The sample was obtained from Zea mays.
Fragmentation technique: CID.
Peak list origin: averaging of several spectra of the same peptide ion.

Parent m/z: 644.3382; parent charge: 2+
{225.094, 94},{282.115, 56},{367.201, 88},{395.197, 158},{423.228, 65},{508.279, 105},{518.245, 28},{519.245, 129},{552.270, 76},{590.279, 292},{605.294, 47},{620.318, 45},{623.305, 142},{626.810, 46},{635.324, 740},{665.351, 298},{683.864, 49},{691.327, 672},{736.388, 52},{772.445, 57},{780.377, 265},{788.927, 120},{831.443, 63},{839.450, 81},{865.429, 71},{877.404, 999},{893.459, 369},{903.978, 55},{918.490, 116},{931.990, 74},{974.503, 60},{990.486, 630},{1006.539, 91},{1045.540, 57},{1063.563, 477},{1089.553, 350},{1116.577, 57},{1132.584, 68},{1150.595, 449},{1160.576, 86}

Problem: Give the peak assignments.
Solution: 423.23 y3+, 552.27 y4+, 665.35 y5+, 780.38 y6+, 893.46 y7+, 1006.54 y8+, 1063.56 y9+, 1150.60 y10+, 225.09 b2+, 282.12 b3+, 395.20 b4+, 508.28 b5+, 623.31 b6+, 736.39 b7+, 865.43 b8+, 1132.58 y10-H2O+, 605.29 b6-H2O+, 367.20 a4+, 635.32 prec-H2O++

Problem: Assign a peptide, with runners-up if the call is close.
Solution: HSGIIDIEFTR
Confidence: 0.99

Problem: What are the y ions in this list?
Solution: y3, y4, y5, y6, y7, y8, y9 and y10.

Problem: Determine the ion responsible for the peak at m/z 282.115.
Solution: The annotation at m/z 282.115 is b3+, which stands for the first 3 residues (HSG), charge 1+.

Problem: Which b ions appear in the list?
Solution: b2, b3, b4, b5, b6, b7 and b8.